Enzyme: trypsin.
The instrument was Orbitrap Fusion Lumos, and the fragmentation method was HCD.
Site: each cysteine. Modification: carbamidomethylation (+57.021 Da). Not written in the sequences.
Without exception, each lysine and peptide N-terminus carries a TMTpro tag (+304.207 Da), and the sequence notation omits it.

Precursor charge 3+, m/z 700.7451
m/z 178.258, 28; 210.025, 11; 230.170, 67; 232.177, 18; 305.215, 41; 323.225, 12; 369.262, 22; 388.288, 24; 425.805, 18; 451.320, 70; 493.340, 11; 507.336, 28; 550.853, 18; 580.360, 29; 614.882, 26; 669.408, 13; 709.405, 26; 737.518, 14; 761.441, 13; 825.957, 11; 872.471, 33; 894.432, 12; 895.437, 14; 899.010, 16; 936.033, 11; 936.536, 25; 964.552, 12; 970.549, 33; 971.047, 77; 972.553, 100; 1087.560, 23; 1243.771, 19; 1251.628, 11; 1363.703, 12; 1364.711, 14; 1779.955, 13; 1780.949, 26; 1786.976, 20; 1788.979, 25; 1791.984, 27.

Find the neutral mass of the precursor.
Neutral mass = 3 × (m/z − 1.00728) = 2099.213 Da.

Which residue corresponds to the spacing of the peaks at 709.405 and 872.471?
Subtraction gives 163.066, which matches the residue mass of tyrosine (Y) (163.063).

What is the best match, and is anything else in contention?
#1 KLYSQYEEK (confidence 99%)

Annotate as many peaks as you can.
305.215: intact tag, 369.262: b1 2+, 425.805: b2 2+, 451.320: y1, 507.336: b3 2+, 550.853: b4 2+, 580.360: y2, 614.882: b5 2+, 709.405: y3, 737.518: b1, 872.471: y4, 1087.560: y6, 1363.703: y8, 1364.711: y8 isotope

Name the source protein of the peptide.
Myocardial zonula adherens protein (Myzap, Q3UIJ9), residues 244 to 252.

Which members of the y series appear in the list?
y1, y2, y3, y4, y6 and y8.

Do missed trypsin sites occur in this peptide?
1 found, after K1.